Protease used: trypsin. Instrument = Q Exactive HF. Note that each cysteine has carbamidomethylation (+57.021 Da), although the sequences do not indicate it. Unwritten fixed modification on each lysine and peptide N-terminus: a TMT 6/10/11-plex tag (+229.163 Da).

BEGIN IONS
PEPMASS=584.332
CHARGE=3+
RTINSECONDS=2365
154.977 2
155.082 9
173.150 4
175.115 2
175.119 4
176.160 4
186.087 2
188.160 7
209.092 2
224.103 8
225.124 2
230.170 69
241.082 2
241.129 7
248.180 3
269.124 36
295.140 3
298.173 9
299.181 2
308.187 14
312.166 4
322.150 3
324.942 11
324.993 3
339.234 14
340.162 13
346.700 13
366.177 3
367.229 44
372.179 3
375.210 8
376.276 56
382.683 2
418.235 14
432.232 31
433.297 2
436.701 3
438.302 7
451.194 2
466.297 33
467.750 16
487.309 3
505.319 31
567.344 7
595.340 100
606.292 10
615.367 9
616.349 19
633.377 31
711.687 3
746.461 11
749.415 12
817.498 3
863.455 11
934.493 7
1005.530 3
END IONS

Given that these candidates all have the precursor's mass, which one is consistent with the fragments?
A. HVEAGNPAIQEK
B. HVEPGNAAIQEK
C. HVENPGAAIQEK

B fits best. Matched b and y ions stand at 12 for A, 17 for B and 14 for C.

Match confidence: secure, 99%
Peak annotations: internal-PG = 155.082, internal-NA = 186.087, intact tag = 230.170, internal-PGN = 269.124, b3²⁺ = 298.173, y3-H2O²⁺ = 308.187, a1 = 339.234, internal-PGNA = 340.162, b4²⁺ = 346.700, b1 = 367.229, b5²⁺ = 375.210, y1 = 376.276, b6²⁺ = 432.232, a2 = 438.302, b2 = 466.297, b7²⁺ = 467.750, y2-H2O = 487.309, y2 = 505.319, a3 = 567.344, b3 = 595.340, y3-H2O = 615.367, y3-NH3 = 616.349, y3 = 633.377, y4 = 746.461, b5 = 749.415, y5 = 817.498, b6 = 863.455, b7 = 934.493, b8 = 1005.530